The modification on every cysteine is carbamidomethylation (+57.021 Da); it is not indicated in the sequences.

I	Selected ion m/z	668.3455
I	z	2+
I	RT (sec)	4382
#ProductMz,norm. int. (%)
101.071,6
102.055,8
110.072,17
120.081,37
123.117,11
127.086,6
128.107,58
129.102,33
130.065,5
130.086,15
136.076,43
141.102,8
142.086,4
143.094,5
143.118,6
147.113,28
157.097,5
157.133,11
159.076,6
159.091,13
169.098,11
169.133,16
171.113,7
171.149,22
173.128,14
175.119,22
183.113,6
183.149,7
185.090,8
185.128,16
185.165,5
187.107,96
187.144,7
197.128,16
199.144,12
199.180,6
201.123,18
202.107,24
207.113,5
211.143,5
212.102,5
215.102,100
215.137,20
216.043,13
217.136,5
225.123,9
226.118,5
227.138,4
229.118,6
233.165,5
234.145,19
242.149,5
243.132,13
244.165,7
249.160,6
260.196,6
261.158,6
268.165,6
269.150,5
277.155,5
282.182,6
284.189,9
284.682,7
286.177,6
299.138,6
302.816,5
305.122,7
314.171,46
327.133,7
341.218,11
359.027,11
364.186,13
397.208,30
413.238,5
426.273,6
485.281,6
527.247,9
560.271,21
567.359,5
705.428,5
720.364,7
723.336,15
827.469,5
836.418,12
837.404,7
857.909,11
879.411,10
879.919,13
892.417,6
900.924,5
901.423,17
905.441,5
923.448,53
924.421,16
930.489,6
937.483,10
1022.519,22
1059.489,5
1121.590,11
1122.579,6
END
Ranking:
1) DVVVSLYYYSK: 99%
PTMs: none
Molecular formula: C64H94N12O19
Precursor mass error: +0.5 ppm
Explained intensity: 43%
Bonds covered: 9 of 10
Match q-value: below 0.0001
Protein match: Sulfotransferase 2B1 (Sult2b1, O35400)
Protein positions: 148-158
Species: Mus musculus
Residues whose order the peaks leave open: D1-V2
Peak assignments: 129.102 y1-H2O | 130.086 y1-NH3 | 136.076 immonium Y | 147.113 y1 | 187.107 a2 | 215.102 b2 | 234.145 y2 | 286.177 a3 | 314.171 b3 | 364.186 internal SLY | 397.208 y3 | 413.238 b4 | 527.247 internal SLYY | 560.271 y4 | 723.336 y5 | 836.418 y6 | 905.441 y7-H2O | 923.448 y7 | 1022.519 y8 | 1121.590 y9

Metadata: organism=Mus musculus. The protease used was trypsin. MS2 fragmentation method: HCD.